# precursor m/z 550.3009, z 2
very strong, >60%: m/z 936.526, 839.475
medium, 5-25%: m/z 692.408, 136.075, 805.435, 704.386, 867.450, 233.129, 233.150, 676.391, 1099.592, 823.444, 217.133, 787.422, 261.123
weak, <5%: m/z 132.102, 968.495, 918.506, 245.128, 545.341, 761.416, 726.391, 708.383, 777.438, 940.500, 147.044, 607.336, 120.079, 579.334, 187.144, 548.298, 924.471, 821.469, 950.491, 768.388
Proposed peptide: YPFFRGVTI
Match confidence: 0.99
Runners-up: none in contention
Modified residues: none | Molecular formula: C55H78N12O12 | Calculated monoisotopic mass: 1098.5862 Da | Precursor error: +0.9 ppm | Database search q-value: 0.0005 | Organism: Homo sapiens | Neutral mass: 1098.587 Da | Residues whose order the peaks leave open: R5-G6
Peaks accounted for:
ion	m/z
immonium F	120.079
y1	132.102
immonium Y	136.075
internal PF-CO	217.133
a2	233.129
y2	233.150
internal PF	245.128
b2	261.123
y5	545.341
internal PFFR	548.298
y6	692.408
internal PFFRGV	704.386
b6	768.388
y7-H2O	821.469
y7	839.475
b7	867.450
y8	936.526
a8	940.500
b8-H2O	950.491
b8	968.495
parent	1099.592

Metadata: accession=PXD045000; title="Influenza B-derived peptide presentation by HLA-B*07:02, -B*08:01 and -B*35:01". Organism: Homo sapiens. Conditions of this sample: strain: C1R.B*07:02; material: B-lymphoblastoid cells; genotype: transfected with HLA-B*07:02; treatment: uninfected; extract: HLA class I peptides immunopurified with W6/32 antibody; fraction: pool 3. Proteolytic digestion was not part of the sample preparation. Instrument: Q Exactive.